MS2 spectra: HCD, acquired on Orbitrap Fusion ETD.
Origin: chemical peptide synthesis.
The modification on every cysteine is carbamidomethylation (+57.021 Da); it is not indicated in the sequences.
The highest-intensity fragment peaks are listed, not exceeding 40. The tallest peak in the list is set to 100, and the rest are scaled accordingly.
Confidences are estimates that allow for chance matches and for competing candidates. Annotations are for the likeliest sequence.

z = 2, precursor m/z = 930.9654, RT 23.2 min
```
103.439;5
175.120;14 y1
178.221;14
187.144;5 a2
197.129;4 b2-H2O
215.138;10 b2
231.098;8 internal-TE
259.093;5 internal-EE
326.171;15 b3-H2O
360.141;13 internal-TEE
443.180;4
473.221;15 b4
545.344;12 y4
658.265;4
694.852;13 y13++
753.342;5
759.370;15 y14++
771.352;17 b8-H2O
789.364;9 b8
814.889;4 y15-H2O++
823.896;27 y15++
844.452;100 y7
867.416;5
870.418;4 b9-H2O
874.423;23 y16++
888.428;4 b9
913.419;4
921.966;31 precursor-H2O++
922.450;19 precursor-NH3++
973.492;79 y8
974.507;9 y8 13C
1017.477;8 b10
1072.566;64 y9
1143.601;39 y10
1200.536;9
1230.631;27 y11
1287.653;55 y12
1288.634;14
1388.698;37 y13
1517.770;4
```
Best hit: ITEETGSAVEPSDEIKR
ID confidence: high, 99%
Explained intensity: 91%
Measured neutral mass: 1859.916 Da
Stretches of unproven order: P11-D13, E14-K16